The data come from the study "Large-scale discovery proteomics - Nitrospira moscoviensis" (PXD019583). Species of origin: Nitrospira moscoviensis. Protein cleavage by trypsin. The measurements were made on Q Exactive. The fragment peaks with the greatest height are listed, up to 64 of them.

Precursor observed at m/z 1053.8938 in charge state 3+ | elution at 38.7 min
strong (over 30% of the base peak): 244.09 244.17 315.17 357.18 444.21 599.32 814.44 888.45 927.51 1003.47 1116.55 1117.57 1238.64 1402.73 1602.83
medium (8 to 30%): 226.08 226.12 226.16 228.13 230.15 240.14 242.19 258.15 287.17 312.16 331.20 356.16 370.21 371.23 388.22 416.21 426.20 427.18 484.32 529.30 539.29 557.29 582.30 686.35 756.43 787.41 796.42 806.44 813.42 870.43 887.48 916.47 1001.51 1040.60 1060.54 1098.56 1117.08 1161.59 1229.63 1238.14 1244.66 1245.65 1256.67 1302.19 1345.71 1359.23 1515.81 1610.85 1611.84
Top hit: SLNEIKEILSEMGLSLGTKIDTTSPNGSPK (prob. 0.99)
PTMs: none | Formula: C135H231N35O49S | Bonds covered: 22 of 29
Fragment matches: 244.17 (y2) | 331.20 (y3) | 388.22 (y4) | 599.32 (y6) | 686.35 (y7) | 787.41 (y8) | 888.45 (y9) | 1003.47 (y10) | 1116.55 (y11) | 1244.66 (y12) | 1345.71 (y13) | 1402.73 (y14) | 1515.81 (y15) | 1602.83 (y16) | 1060.54 (y21 2+) | 1117.08 (y22 2+) | 1238.14 (y24 2+) | 1302.19 (y25 2+) | 315.17 (b3) | 444.21 (b4) | 557.29 (b5) | 814.44 (b7) | 927.51 (b8) | 1040.60 (b9) | 1256.67 (b11) | 226.16 (y2-H2O) | 370.21 (y4-H2O) | 582.30 (y6-NH3) | 870.43 (y9-H2O) | 1098.56 (y11-H2O) | 1229.63 (y24-NH3 2+) | 426.20 (b4-H2O) | 427.18 (b4-NH3) | 539.29 (b5-H2O) | 796.42 (b7-H2O) | 287.17 (a3) | 416.21 (a4) | 529.30 (a5) | 226.08 (internal-NE-H2O) | 228.13 (internal-LN) | 230.15 (internal-TK) | 240.14 (internal-KE-H2O) | 242.19 (internal-IK) | 244.09 (internal-NE) | 258.15 (internal-KE) | 356.16 (internal-SPNG) | 357.18 (internal-LNE) | 371.23 (internal-EIK) | 484.32 (internal-IKEI) | 1117.57 (y22 2+ iso1)